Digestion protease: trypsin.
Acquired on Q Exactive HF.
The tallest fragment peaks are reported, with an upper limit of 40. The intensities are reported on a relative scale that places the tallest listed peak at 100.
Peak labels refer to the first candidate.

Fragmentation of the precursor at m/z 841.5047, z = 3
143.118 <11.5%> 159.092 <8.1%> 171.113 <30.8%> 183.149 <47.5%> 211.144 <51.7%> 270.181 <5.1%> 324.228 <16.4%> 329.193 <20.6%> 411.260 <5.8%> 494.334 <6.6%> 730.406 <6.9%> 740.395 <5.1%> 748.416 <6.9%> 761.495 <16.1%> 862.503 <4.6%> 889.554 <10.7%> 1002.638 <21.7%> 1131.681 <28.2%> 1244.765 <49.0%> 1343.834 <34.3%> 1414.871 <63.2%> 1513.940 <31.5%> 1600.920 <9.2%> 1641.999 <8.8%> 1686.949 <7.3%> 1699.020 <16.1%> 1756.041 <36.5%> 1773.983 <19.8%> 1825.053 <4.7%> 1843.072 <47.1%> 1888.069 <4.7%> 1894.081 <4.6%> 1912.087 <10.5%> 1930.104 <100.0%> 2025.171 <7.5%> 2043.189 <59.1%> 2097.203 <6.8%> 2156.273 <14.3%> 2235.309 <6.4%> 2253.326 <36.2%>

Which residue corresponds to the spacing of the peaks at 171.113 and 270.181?
Here the gap is 99.068, a match for valine (V) with its residue mass of 99.068.

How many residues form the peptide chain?
Its length is 22 residues.

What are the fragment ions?
- 1930.104: y_16
- 1414.871: y_10
- 2043.189: y_17
- 211.144: internal PL
- 1244.765: y_8
- 183.149: internal PL-CO
- 1843.072: y_15
- 1756.041: y_14
- 2253.326: y_19
- 1343.834: y_9
- 1513.940: y_11
- 171.113: b_2
- 1131.681: y_7
- 1002.638: y_6
- 329.193: y_3
- 324.228: internal PLL
- 761.495: y_4
- 1699.020: y_13
- 2156.273: y_18
- 143.118: a_2
- 889.554: y_5
- 1912.087: y_16-H2O
- 1641.999: y_12
- 2025.171: y_17-H2O
- 2235.309: y_19-H2O
- 411.260: internal PLLS
- 270.181: b_3
- 1825.053: y_15-H2O

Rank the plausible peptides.
VAVPLLSSGGQVAVLELQK[TMTpro]PGR
Certainty: secure, 99%